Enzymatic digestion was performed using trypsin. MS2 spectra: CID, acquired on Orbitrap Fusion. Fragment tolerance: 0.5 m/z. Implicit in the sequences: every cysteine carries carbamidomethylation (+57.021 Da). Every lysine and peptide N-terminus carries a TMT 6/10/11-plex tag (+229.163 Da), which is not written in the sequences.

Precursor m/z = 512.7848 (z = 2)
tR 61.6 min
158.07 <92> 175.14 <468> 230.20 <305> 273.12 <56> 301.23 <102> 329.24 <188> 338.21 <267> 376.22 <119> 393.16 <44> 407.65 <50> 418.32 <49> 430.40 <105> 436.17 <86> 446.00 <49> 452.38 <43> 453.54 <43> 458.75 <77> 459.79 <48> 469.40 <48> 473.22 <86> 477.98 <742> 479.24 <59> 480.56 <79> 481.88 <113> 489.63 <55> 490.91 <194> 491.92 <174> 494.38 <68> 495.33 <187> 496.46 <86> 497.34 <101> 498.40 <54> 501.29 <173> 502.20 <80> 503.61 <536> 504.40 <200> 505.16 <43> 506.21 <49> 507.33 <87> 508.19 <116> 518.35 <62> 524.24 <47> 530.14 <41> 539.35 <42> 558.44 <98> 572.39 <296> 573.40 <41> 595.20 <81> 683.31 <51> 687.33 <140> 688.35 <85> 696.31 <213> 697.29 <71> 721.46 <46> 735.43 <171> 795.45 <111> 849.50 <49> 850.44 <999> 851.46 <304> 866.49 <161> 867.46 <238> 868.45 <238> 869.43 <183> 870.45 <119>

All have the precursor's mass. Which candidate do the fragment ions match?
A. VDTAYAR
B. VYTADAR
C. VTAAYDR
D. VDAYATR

Candidate C.

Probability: 99%
Annotation: y1 = 175.14; y4 = 524.24; y5 = 595.20; y6 = 696.31; b1 = 329.24; b2 = 430.40; b3 = 501.29; b4 = 572.39; b5 = 735.43; b6 = 850.44; y1-NH3 = 158.07; y2-NH3 = 273.12; y3-NH3 = 436.17; y4-H2O = 506.21; a1 = 301.23; parent-H2O++ = 503.61; b4 isotope = 573.40; y6 isotope = 697.29; b6 isotope = 851.46